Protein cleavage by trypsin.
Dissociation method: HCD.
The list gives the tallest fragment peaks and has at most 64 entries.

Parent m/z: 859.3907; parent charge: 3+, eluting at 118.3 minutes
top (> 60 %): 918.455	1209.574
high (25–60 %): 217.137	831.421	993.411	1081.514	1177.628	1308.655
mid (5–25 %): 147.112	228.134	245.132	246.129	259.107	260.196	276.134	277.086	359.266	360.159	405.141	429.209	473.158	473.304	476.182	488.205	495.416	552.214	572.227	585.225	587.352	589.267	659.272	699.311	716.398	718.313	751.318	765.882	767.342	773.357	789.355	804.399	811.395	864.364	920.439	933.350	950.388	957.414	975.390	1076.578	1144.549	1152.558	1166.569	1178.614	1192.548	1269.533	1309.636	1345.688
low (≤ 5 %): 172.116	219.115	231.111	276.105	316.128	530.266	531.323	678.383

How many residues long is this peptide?
24 amino acid residues.

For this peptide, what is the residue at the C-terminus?
Residue: lysine (K).

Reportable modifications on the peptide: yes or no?
Yes, it is modified: oxidation on M9.

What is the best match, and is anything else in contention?
1) MLDGTAGAM[Oxidation]EFQVGAYSDENNVIK, probability 99%

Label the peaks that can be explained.
147.112 [y1+], 260.196 [y2+], 359.266 [y3+], 473.304 [y4+], 587.352 [y5+], 716.398 [y6+], 831.421 [y7+], 918.455 [y8+], 1081.514 [y9+], 1152.558 [y10+], 1209.574 [y11+], 1308.655 [y12+], 245.132 [b2+], 360.159 [b3+], 589.267 [b6+], 864.364 [b9+], 993.411 [b10+], 1192.548 [y11-NH3+], 699.311 [b8-H2O+], 975.390 [b10-H2O+], 217.137 [a2+], 228.134 [internal-QV], 276.134 [internal-FQ], 277.086 [internal-M[Oxidation]E], 552.214 [internal-M[Oxidation]EFQ]

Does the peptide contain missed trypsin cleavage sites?
None were missed.

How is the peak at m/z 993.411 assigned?
The ion b10+ accounts for m/z 993.411: the first 10 residues (MLDGTAGAME), charge 1+.